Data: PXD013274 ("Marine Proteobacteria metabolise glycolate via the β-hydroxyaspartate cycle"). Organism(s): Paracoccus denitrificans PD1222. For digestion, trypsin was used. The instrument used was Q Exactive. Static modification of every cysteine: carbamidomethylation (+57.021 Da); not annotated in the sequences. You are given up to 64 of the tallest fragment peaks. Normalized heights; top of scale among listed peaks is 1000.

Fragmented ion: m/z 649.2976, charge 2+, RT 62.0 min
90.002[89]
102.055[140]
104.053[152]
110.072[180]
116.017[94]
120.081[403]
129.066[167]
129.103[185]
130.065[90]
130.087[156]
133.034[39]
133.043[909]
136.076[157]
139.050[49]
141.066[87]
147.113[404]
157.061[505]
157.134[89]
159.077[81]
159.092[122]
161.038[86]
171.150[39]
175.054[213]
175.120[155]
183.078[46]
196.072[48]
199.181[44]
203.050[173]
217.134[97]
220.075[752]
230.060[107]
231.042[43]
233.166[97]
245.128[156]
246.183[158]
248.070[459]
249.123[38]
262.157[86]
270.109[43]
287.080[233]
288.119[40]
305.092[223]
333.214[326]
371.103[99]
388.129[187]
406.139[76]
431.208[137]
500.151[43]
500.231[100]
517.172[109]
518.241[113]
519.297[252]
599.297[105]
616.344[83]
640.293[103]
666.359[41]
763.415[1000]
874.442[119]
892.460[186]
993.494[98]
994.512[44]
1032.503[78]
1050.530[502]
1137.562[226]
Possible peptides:
#1 CSGTEPFWSVK (confidence 0.99)
PTMs: only the fixed ones
Elemental formula: C58H84N14O18S
Calculated monoisotopic mass: 1296.5809 Da
Bonds covered: 10 of 10
Source protein: SH3, type 3 domain protein (Pden_0401, A1AZ21)
Protein positions: 107-117
Species: Paracoccus denitrificans
Neutral mass: 1296.581 Da
Annotation: y6 (763.415) | a1 (133.043) | a2 (220.075) | y9 (1050.530) | b2 (248.070) | y1 (147.113) | imm F (120.081) | y3 (333.214) | y4 (519.297) | b3-H2O (287.080) | y10 (1137.562) | b3 (305.092) | b4-H2O (388.129) | y7 (892.460) | y1-H2O (129.103) | y2 (246.183) | y1-NH3 (130.087) | PF internal (245.128) | imm E (102.055) | PFW internal (431.208) | imm W (159.092) | y7-H2O (874.442) | PFWS internal (518.241) | b5-H2O (517.172) | b2-H2O (230.060) | p-H2O 2+ (640.293) | y8 (993.494) | PF-CO internal (217.134) | GT-H2O internal (141.066) | GT internal (159.077) | y9-H2O (1032.503) | b4 (406.139) | GTE-H2O internal (270.109) | y5 (666.359) | GTE internal (288.119)